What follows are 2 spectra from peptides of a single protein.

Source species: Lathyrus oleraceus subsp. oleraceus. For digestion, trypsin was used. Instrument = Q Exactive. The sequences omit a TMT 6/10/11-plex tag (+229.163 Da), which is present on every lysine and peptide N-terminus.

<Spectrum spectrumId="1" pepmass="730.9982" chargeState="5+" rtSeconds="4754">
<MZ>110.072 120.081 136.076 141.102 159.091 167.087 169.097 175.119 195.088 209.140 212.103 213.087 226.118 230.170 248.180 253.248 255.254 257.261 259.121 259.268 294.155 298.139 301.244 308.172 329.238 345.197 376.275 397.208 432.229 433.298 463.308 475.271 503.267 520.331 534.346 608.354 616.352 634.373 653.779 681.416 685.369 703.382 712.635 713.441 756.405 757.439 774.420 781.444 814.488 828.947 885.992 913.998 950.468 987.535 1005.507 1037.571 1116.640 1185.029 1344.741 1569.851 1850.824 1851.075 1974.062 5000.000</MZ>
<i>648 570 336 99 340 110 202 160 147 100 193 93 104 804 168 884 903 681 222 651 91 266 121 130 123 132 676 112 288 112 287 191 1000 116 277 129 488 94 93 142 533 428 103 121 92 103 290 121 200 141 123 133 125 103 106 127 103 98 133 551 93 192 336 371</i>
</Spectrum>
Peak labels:
110.072  imm(H)
120.081  imm(F)
175.119  y1
230.170  tag ion
294.155  internal GHV
298.139  internal PAE
308.172  internal LGH
345.197  b1
397.208  internal PAEV
432.229  b2
475.271  a3
503.267  b3
608.354  y8²⁺
616.352  b4
685.369  b5-H2O
703.382  b5
756.405  y18³⁺
774.420  b6
828.947  y12²⁺
913.998  y14²⁺
987.535  y15²⁺
1116.640  y7
1344.741  y9
1569.851  y11
1974.062  y15
Best hit: DSAISATPAEVLGHVFGLSPQEVNELKNNR
Match probability: 99%

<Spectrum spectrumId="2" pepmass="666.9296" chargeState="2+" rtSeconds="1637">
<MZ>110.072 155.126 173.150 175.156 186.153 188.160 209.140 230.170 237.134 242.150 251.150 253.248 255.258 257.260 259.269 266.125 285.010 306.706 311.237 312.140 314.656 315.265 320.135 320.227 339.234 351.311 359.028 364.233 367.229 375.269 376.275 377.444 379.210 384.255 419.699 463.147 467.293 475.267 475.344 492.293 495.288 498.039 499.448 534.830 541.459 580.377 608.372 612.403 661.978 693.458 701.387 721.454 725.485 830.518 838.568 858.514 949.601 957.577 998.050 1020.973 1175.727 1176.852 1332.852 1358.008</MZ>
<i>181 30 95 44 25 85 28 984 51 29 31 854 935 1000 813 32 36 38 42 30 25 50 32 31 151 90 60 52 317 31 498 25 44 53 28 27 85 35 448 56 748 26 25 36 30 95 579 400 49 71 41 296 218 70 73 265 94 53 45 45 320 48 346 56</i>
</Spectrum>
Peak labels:
110.072  imm(H)
230.170  tag ion
339.234  a1
364.233  internal IIH
367.229  b1
376.275  y1
467.293  a2
475.344  y2
492.293  internal QIIH
495.288  b2
580.377  a3
608.372  b3
612.403  y3
693.458  a4
721.454  b4
725.485  y4
830.518  a5
838.568  y5
858.514  b5
949.601  y6-NH3
957.577  b6
1332.852  precursor
Best hit: HQIIHVK
Match probability: 99%

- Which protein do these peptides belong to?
  Cupin type-1 domain-containing protein (KIW84_032049, A0A9D4XTC5, Pisum sativum).

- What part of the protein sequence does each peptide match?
  HQIIHVK (247-253), DSAISATPAEVLGHVFGLSPQEVNELKNNR (517-546).

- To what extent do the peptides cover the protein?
  7% of the protein: 37 of 566 residues.